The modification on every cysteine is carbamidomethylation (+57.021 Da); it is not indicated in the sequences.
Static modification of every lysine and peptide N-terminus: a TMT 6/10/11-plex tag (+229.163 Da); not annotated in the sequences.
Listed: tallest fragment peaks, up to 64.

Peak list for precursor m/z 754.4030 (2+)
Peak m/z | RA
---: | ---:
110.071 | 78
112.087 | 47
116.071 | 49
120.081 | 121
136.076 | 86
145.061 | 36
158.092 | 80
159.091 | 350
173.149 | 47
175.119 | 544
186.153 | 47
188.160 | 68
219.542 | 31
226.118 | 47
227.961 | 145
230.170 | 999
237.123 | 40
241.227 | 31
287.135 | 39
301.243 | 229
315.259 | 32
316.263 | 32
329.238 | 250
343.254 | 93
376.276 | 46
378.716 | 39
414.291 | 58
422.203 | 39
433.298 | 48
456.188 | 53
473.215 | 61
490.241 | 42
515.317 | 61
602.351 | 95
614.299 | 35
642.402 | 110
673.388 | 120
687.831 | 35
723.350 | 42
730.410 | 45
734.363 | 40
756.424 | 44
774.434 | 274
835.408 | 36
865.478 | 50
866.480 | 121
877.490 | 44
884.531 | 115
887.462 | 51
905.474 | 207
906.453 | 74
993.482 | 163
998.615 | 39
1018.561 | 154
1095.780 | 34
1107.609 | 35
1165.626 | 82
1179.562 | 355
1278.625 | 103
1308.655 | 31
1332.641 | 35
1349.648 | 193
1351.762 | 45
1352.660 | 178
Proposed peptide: VWSATMLWER, very high, 99%
Mods: only the fixed ones
Elemental formula: C67[13C]4H107N16[15N]O17S
Calculated monoisotopic mass: 1506.7856 Da
Precursor mass error: +3.9 ppm
Bonds covered: 8 of 9
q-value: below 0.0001
Organism: Drosophila melanogaster
Order not fixed by the main ion series: W8-E9
What each peak is: y1 at 175.119, y3 at 490.241, y5 at 734.363, y6 at 835.408, y7 at 906.453, y8 at 993.482, y9 at 1179.562, b1 at 329.238, b2 at 515.317, b3 at 602.351, b4 at 673.388, b5 at 774.434, b6 at 905.474, b7 at 1018.561, y1-NH3 at 158.092, y2-NH3 at 287.135, y3-NH3 at 473.215, b5-H2O at 756.424, b6-H2O at 887.462, a1 at 301.243, R-NH3 immonium at 112.087, W immonium at 159.091, whole tag at 230.170

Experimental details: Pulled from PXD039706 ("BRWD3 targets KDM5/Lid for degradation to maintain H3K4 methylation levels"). The sample under study is from Drosophila melanogaster. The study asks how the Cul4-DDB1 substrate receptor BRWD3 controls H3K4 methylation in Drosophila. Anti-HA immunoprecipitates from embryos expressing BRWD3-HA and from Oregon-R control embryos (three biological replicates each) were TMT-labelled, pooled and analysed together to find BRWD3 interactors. The sample: material: embryos; time: 18-24 h after egg laying; extract: anti-HA immunoprecipitation; mixed conditions: BRWD3-HA IP and Oregon-R control IP, 3 replicates each. Cleavage enzyme: trypsin. Fragmentation: HCD; instrument: Orbitrap Fusion.